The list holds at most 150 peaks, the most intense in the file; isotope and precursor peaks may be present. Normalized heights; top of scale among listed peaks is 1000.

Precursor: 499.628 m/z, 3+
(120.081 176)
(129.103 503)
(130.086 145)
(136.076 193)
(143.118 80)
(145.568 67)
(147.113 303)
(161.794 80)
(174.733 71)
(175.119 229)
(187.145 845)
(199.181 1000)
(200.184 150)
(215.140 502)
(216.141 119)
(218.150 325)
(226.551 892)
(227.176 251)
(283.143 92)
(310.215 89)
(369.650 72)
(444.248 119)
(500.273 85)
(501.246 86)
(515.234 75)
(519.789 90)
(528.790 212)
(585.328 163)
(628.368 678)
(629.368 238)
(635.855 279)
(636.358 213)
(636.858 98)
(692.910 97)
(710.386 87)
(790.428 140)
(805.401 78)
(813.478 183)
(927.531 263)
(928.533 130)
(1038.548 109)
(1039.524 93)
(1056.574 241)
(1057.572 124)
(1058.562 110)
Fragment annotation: y1-H2O 129.103, y1-NH3 130.086, y1 147.113, int(IT-CO) 187.145, a2 199.181, a2 isotope 200.184, int(IT) 215.140, int(IT) isotope 216.141, y2 218.150, b2 227.176, b3-H2O 310.215, y10-H2O++ 519.789, y10++ 528.790, y11++ 585.328, y6 628.368, y6 isotope 629.368, y12++ 635.855, y12++ isotope 636.358, y12++ 2nd isotope 636.858, y8 813.478, y9 927.531, y9 isotope 928.533, y10-H2O 1038.548, y10 1056.574, y10 isotope 1057.572
ID: IITLENGKPLAEAK 99%
Mods: none | Theoretical neutral mass: 1495.8610 Da | Explained intensity: 71% | Bonds covered: 8 of 13 | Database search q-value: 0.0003 | Source protein: Succinate-semialdehyde dehydrogenase (FOMPIDRAFT_1024502, S8FKC8)

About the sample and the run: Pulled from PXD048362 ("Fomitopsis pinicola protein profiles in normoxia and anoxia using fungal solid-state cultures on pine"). Species of origin: Fomitopsis pinicola. The protease here was trypsin. Mass spectrometer used: Orbitrap Exploris 480.